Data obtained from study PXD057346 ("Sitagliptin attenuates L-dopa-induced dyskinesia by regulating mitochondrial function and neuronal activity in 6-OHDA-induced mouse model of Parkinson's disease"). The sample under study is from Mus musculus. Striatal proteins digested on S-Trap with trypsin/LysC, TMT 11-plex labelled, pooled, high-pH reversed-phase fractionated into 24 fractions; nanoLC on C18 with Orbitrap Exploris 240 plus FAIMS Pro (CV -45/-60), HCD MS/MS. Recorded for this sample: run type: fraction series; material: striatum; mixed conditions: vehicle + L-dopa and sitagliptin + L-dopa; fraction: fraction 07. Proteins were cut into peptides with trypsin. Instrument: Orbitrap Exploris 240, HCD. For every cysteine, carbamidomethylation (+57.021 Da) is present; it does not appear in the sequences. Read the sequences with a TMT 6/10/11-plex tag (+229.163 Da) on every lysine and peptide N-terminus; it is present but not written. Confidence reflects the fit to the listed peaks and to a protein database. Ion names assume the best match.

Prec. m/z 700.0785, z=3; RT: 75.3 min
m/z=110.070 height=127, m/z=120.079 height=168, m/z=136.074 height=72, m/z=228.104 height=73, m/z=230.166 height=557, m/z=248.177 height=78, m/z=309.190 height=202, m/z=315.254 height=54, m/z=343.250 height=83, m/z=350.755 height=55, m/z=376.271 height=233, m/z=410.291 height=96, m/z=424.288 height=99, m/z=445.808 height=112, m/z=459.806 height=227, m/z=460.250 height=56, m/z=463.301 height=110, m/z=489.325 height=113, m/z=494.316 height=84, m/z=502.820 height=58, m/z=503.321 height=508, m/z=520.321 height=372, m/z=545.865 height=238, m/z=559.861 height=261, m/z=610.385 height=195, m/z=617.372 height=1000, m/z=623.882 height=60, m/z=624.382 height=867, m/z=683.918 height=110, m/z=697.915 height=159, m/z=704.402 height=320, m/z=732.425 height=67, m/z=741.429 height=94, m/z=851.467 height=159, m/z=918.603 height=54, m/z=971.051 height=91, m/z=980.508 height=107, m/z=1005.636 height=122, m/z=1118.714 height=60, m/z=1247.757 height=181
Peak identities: 120.08 imm F, 230.17 cleaved tag, 309.19 y4^2+, 315.25 a1, 343.25 b1, 350.76 b2^2+, 376.27 y1, 424.29 b3^2+, 459.81 b4^2+, 463.30 y2, 494.32 b5-H2O^2+, 503.32 b5^2+, 520.32 y3, 559.86 b6^2+, 617.37 y4, 624.38 b7^2+, 697.92 b8^2+, 704.40 y5, 732.43 b9-H2O^2+, 741.43 b9^2+, 851.47 y6, 918.60 b4, 980.51 y7, 1005.64 b5, 1118.71 b6, 1247.76 b7
Putative IDs:
- IKFASLEFSPGSK: 0.99
Mods: only the fixed ones; Elemental formula: C90[13C]12H163N18[15N]3O25; Calculated monoisotopic mass: 2097.2443 Da; Precursor error: -14.6 ppm; Explained intensity: 81%; Bonds covered: 12 of 12; Source protein: ER membrane protein complex subunit 1 (Emc1, Q8C7X2); Taxon: Mus musculus; Observed mass: 2097.214 Da; Order not shown by the fragments: none